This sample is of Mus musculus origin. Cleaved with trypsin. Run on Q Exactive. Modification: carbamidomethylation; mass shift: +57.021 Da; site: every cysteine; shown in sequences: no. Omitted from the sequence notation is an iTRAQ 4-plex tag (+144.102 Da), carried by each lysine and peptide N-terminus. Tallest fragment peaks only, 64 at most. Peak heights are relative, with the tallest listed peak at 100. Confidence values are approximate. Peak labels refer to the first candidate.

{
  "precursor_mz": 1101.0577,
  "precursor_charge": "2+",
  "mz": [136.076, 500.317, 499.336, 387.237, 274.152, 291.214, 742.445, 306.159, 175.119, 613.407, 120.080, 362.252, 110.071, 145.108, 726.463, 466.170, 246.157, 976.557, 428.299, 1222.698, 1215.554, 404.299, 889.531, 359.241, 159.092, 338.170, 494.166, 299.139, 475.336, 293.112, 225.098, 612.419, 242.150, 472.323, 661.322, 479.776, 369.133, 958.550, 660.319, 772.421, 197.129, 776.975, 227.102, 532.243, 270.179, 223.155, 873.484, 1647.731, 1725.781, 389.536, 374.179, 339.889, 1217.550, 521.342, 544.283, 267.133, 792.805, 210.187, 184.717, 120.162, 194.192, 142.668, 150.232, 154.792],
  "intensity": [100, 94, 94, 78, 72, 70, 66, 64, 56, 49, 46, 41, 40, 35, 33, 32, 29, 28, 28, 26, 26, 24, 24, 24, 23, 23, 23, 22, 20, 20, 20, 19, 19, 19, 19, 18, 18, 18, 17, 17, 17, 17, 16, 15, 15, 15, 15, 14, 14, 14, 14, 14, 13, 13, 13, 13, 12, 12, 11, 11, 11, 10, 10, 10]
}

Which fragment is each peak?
[(175.119, "y1"), (306.159, "y2"), (1215.554, "y10"), (274.152, "b1"), (387.237, "b2"), (500.317, "b3"), (613.407, "b4"), (742.445, "b5"), (873.484, "b6"), (246.157, "a1"), (359.241, "a2"), (472.323, "a3"), (110.071, "H immonium"), (145.108, "tag ion")]

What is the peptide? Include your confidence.
1. EILLEMIHSIQNSQDMR, 99%

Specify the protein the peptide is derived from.
BAG family molecular chaperone regulator 2 (Bag2, Q91YN9), residues 54 to 70.

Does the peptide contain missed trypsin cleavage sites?
There are none.

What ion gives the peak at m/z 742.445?
That's b5 at m/z 742.445, in other words the first 5 residues (EILLE), charge 1+.